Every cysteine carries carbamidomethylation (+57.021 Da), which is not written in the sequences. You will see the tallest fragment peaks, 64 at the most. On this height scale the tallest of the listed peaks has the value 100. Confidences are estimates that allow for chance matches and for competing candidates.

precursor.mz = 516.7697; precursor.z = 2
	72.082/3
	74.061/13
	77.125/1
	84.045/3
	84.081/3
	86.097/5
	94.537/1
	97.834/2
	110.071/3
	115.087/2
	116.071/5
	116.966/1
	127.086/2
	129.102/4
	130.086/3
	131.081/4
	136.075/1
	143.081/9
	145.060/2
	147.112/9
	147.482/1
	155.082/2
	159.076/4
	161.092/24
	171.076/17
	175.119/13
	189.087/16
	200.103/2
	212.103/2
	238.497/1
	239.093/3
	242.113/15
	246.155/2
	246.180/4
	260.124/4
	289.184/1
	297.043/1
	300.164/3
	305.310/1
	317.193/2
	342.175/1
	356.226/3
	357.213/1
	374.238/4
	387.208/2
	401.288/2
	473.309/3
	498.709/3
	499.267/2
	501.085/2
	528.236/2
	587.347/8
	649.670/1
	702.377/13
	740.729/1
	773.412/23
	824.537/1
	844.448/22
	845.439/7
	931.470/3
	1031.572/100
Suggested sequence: TSAADNVQVK
Probability correct: 0.99
Mods: none
Calculated mass: 1031.5247 Da
Bond coverage: 9 of 9
Protein's organism: Pseudomonas aeruginosa
Neutral mass: 1031.525 Da
Order not fixed by the main ion series: none
Annotated peaks: 147.112 -> y1; 246.180 -> y2; 374.238 -> y3; 473.309 -> y4; 587.347 -> y5; 702.377 -> y6; 773.412 -> y7; 387.208 -> y7^2; 844.448 -> y8; 931.470 -> y9; 189.087 -> b2; 260.124 -> b3; 129.102 -> y1-18; 130.086 -> y1-17; 356.226 -> y3-18; 357.213 -> y3-17; 171.076 -> b2-18; 242.113 -> b3-18; 74.061 -> a1; 161.092 -> a2; 115.087 -> int AA-28; 131.081 -> int SA-28; 143.081 -> int AA; 159.076 -> int SA; 342.175 -> int NVQ; 72.082 -> immonium V; 84.045 -> immonium Q-17; 84.081 -> immonium K-17

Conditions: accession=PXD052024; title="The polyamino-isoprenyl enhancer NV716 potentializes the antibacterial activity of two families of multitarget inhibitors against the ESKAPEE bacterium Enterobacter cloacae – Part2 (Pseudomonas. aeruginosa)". Species sampled: Pseudomonas aeruginosa BWHPSA046. Sample details: strain: PAO1; material: total cell lysate; extract: streptavidin enrichment of desthiobiotin-clicked proteins. Protease: trypsin. These spectra were measured on Q Exactive Plus. These are deconvoluted peaks, so an ion of higher charge, the precursor included, can appear at its 1+ m/z.